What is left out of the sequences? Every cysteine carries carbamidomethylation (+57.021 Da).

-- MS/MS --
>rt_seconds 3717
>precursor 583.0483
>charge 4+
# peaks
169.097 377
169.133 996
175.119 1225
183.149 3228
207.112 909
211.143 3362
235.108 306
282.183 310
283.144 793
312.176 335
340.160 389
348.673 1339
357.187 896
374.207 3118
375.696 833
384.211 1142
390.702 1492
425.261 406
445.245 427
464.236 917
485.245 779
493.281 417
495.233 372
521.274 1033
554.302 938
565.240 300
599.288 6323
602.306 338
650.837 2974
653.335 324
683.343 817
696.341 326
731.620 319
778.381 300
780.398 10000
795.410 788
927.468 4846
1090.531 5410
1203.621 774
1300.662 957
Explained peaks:
y1 +R	175.119
y2 +H	312.176
y3 +L	425.261
y4 +E	554.302
y5 +E	683.343
y6 +P	780.398
y6(2+)	390.702
y7 +F	927.468
y7(2+)	464.236
y8 +Y	1090.531
y9 +L	1203.621
y9(2+)	602.306
y10 +P	1300.662
y10(2+)	650.837
b2 +NK[GG]	357.187
b3 +Q	485.245
b4 +N	599.288
b5 +P	696.341
b5(2+)	348.673
b6 +V	795.410
b2-NH3	340.160
b6-NH3	778.381
internal AP	169.097
internal PL-CO	183.149
internal YA-CO	207.112
internal PL	211.143
internal YA	235.108
internal PLY	374.207
internal YAPL	445.245
internal PLYF	521.274
Leading candidate: NK[GG]QNPVYAPLYFPEELHR (99%)
Modifications: a diglycine remnant of ubiquitin on K2
Formula: C107H157N29O30
Calculated monoisotopic mass: 2328.1651 Da
Error: -0.4 ppm
Bond coverage: 15 of 17
Protein: Heme oxygenase 1 (Hmox1, P14901)
Position in protein: 68-85

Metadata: The sample was obtained from Mus musculus. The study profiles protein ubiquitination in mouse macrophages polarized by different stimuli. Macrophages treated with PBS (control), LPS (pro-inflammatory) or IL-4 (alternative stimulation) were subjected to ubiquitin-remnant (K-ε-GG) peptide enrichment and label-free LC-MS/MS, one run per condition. Sample conditions: material: macrophages; treatment: interleukin-4; extract: K-ε-GG ubiquitin remnant peptide enrichment. The proteins underwent trypsin digestion. Measured on Q Exactive (HCD).